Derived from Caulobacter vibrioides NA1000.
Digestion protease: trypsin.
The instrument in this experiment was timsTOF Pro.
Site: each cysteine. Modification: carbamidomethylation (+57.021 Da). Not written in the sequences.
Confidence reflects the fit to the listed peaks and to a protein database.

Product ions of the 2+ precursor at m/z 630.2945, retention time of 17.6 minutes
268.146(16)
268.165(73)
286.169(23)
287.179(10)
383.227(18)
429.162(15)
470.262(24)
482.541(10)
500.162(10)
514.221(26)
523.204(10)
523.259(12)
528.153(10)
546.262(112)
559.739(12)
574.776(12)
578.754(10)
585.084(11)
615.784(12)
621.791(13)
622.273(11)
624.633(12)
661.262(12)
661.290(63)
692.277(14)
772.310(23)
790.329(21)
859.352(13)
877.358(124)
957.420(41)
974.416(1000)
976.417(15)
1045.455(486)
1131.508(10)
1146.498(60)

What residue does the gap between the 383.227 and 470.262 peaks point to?
The gap is 87.035, which matches serine (S), residue mass 87.032.

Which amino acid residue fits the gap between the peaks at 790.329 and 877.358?
A difference of 87.029 is observed; it matches serine (S), residue mass 87.032.

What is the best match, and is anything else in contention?
#1 ITAPSEDGEGGAR (confident)

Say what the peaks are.
y6: 546.262
y7: 661.290
y8: 790.329
y9: 877.358
y10: 974.416
y11: 1045.455
y12: 1146.498
b4: 383.227
b5: 470.262
b10: 957.420
y8-H2O: 772.310
y9-H2O: 859.352
y11-H2O²⁺: 514.221
b3-H2O: 268.165
parent-NH3²⁺: 621.791
internal PSED: 429.162

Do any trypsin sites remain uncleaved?
No, none.

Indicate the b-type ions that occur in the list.
b4, b5 and b10.

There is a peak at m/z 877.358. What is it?
Peak m/z 877.358 -> y9: the last 9 residues (SEDGEGGAR), charge 1+.